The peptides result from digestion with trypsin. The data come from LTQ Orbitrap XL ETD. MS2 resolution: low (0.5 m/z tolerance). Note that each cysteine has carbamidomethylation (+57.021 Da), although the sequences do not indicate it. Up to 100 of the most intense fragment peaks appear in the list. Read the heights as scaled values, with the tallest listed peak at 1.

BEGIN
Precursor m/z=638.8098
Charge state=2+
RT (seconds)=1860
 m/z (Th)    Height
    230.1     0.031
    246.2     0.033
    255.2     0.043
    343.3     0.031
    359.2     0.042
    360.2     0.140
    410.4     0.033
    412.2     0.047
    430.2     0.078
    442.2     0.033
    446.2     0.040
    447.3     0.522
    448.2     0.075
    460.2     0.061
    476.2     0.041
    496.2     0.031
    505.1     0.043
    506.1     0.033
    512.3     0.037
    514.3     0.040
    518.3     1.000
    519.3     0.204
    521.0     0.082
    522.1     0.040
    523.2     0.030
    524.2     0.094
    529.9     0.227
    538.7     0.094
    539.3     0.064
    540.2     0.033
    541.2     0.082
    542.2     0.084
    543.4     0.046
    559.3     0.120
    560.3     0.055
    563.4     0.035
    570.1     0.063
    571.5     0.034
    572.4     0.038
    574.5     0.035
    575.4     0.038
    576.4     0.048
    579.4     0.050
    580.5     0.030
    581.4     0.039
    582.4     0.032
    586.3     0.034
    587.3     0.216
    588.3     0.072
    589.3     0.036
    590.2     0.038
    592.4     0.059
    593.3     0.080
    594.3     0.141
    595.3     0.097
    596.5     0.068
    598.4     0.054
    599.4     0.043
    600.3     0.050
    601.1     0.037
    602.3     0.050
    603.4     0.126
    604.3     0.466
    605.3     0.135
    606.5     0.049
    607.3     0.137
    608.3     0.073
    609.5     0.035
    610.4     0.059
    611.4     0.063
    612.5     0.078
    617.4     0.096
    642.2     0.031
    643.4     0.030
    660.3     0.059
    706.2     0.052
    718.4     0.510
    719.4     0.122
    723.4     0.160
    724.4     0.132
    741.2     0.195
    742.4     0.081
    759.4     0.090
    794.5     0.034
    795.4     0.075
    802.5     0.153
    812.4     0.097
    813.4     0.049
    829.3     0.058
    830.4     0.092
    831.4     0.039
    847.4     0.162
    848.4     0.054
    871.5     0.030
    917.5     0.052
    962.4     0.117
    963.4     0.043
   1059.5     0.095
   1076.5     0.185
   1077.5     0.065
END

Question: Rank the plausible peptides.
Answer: SLNDETVASNAR - almost certain, 99%

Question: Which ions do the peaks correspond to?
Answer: 246.2 = y2, 360.2 = y3, 447.3 = y4, 518.3 = y5, 617.4 = y6, 718.4 = y7, 847.4 = y8, 962.4 = y9, 1076.5 = y10, 538.7 = y10 2+, 559.3 = b5, 660.3 = b6, 759.4 = b7, 830.4 = b8, 917.5 = b9, 600.3 = y6-NH3, 529.9 = y10-H2O 2+, 412.2 = b4-H2O, 541.2 = b5-H2O, 542.2 = b5-NH3, 642.2 = b6-H2O, 812.4 = b8-H2O, 448.2 = y4 13C, 519.3 = y5 13C, 560.3 = b5 13C, 719.4 = y7 13C, 831.4 = b8 13C, 848.4 = y8 13C, 963.4 = y9 13C, 1077.5 = y10 13C

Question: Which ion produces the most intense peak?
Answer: m/z 518.3 is labelled y5, which refers to the last 5 residues (ASNAR), charge 1+.